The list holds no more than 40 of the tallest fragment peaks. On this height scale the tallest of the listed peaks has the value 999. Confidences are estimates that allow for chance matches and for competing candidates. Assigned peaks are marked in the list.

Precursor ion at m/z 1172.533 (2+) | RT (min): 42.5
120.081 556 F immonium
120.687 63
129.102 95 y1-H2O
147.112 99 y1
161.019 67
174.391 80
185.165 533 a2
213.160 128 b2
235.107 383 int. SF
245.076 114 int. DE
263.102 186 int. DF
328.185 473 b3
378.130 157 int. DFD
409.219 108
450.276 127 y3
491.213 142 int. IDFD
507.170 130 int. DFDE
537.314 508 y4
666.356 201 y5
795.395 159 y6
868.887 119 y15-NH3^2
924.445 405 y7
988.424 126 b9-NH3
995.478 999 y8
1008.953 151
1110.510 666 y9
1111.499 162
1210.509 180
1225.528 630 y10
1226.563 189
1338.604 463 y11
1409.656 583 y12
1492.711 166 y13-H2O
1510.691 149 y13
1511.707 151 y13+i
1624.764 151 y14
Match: VIDFDENTALDDAEEESFRK selected as M+1
Match confidence: 0.80
Alternative assignments: VIDFDEN[+0.9840]TALDDAEEESFRK (0.10)
Deamidation and a 13C precursor both add about 1 Da.
Neutral mass: 2343.051 Da (M+1 peak)

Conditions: The sample was taken from Homo sapiens. Protein cleavage by trypsin. Fragmentation | HCD.